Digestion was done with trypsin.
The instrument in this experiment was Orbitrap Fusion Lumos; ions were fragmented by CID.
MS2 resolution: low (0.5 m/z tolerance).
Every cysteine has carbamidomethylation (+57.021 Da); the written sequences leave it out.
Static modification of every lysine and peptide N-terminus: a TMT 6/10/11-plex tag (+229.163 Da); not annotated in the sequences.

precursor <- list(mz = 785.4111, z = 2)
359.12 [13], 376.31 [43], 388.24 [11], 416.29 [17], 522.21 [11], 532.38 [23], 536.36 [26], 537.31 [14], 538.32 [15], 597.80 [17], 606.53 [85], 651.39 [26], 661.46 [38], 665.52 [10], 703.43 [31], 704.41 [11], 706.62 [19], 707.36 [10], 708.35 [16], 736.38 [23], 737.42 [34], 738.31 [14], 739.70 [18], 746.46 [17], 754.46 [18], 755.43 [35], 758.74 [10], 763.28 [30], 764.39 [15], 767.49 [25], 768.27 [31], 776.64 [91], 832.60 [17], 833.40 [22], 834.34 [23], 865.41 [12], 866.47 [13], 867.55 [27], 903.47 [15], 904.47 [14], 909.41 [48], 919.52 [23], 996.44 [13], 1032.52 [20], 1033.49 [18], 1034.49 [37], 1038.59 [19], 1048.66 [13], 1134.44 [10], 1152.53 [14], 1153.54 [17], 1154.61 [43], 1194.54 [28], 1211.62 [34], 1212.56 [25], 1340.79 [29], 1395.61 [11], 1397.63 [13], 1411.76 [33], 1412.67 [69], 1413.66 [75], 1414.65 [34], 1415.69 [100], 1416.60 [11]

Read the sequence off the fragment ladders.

A neutral mass of 1568.808 Da follows from the precursor at m/z 785.4111 with charge 2+.

From a start of water plus a proton (19.018), the y ions read from the C-terminal end:
y1 376.31: +357.29 = K(+229.16)
y2 532.38: +156.07 = R
y3 661.46: +129.08 = E
y5 919.52: +258.06 = a gap consistent with E + E
y6 1048.66: +129.14 = E
y7 1211.62: +162.96 = Y
From the final y ion to the whole peptide (MH+): 358.19 = E with the terminal +229.16

b ladder, read from the N-terminal end, beginning with a proton (1.007):
b1 359.12: +358.11 = E with the terminal +229.16
b2 522.21: +163.09 = Y
b3 651.39: +129.18 = E
b5 909.41: +258.02 = a gap consistent with E + E
b6 1038.59: +129.18 = E
b7 1194.54: +155.95 = R
Final b -> MH+ less water: 357.26 = K(+229.16)

These singly charged ions give only part of the sequence: EYE{258.02}ERK.

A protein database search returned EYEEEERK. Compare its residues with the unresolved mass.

258.02 = EE (calculated 258.085)
Total: 1568.809 Da calculated, 1568.808 Da from the precursor.

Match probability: 98%
What each peak is:
| m/z | ion |
|---|---|
| 359.12 | b1 |
| 376.31 | y1 |
| 522.21 | b2 |
| 532.38 | y2 |
| 606.53 | y7^2 |
| 651.39 | b3 |
| 661.46 | y3 |
| 776.64 | p-18^2 |
| 909.41 | b5 |
| 919.52 | y5 |
| 1038.59 | b6 |
| 1048.66 | y6 |
| 1194.54 | b7 |
| 1211.62 | y7 |
| 1212.56 | y7 13C |